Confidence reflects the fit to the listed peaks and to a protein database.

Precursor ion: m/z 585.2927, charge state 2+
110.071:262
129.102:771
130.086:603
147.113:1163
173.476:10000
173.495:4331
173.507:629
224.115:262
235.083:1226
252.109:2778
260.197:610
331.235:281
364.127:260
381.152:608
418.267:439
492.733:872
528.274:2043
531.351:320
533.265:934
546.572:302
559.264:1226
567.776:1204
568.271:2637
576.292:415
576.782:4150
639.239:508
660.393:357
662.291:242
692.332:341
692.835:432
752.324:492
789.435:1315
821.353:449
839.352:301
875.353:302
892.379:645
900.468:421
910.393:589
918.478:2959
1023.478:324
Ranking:
1. NHEEEISALK, 99%
Modifications: none
Calculated mass: 1168.5724 Da
Explained intensity: 50%
Cleavages seen: 9 of 9
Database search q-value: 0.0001
Observed mass: 1168.571 Da
Order taken from the database: none
Ions assigned: 110.071 [immonium H]; 129.102 [y1-H2O]; 130.086 [y1-NH3]; 147.113 [y1]; 224.115 [a2]; 235.083 [b2-NH3]; 252.109 [b2]; 260.197 [y2]; 331.235 [y3]; 364.127 [b3-NH3]; 381.152 [b3]; 418.267 [y4]; 528.274 [y9++]; 531.351 [y5]; 576.292 [precursor-H2O++]; 576.782 [precursor-NH3++]; 639.239 [b5]; 660.393 [y6]; 752.324 [b6]; 789.435 [y7]; 839.352 [b7]; 892.379 [b8-H2O]; 900.468 [y8-H2O]; 910.393 [b8]; 918.478 [y8]; 1023.478 [b9]

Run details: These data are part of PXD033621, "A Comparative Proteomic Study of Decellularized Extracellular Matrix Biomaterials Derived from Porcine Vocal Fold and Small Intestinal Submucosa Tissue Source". The sample was sourced from Sus scrofa. The digest was prepared with trypsin. The measurements were made on Orbitrap Fusion.